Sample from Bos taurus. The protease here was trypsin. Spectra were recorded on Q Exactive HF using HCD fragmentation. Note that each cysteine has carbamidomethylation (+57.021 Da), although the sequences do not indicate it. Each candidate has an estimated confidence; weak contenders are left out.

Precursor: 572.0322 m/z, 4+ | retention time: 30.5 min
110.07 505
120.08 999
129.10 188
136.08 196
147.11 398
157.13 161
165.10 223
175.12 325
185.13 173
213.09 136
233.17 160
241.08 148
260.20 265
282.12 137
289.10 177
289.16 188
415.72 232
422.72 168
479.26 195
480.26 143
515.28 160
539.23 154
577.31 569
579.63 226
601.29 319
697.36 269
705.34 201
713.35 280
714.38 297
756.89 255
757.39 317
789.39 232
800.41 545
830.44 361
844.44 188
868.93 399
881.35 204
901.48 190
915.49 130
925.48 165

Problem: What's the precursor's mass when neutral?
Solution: 2284.100 Da. Working: subtract the proton mass 1.00728 from the m/z, then multiply by 4.

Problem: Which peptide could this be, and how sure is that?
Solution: FCQLHSSGARPPAPAMPGFTR (0.99)

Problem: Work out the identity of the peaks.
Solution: {"175.12": "y1", "480.26": "y4", "577.31": "y5", "289.16": "y5^2", "756.89": "y15^2", "800.41": "y16^2", "868.93": "y17^2", "579.63": "y17^3", "925.48": "y18^2", "713.35": "y20^3", "705.34": "b13^2", "789.39": "b15^2", "289.10": "int CQ", "110.07": "imm(H)", "120.08": "imm(F)", "757.39": "y15^2 13C"}

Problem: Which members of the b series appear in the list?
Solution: b13 and b15.

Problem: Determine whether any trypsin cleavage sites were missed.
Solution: Zero missed sites.